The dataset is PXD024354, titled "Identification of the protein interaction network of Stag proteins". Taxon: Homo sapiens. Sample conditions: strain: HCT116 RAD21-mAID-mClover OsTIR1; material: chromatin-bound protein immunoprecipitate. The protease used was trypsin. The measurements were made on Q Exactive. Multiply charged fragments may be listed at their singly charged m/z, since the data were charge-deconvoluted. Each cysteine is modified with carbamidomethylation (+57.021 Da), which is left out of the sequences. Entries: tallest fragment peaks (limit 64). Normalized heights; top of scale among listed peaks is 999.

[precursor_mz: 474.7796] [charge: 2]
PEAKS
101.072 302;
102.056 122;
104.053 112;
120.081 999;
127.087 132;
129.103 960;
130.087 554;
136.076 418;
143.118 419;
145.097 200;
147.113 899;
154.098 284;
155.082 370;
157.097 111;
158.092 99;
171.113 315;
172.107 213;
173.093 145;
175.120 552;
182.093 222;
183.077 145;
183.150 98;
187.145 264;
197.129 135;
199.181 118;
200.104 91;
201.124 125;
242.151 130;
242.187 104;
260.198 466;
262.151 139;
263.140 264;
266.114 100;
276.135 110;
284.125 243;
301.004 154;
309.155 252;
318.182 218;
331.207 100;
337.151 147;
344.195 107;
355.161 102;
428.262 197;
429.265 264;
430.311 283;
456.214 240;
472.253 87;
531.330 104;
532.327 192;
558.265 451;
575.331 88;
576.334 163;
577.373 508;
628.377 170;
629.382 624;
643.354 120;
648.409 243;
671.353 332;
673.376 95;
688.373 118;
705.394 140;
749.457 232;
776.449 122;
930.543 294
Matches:
#1 QATAFGLLK	confident
Modified residues: none
Calculated mass: 947.5440 Da
Mass error: +0.7 ppm
Cleavages seen: 5 of 8
Source protein: Small subunit processome component 20 homolog (UTP20, O75691)
Taxon: Homo sapiens
Precursor neutral mass: 947.545 Da
Residues whose order the peaks leave open: Q1-A2, F5-L7
Fragment ions:
a1	101.072
imm(F)	120.081
y1-18	129.103
y1-17	130.087
y1	147.113
a2	172.107
b2-18	182.093
b2-17	183.077
b2	200.104
y2-18	242.187
y2	260.198
int AFG	276.135
b3-17	284.125
int FGL	318.182
b4-17	355.161
b6-18	558.265
y5	577.373
y6	648.409
b7-18	671.353
y7	749.457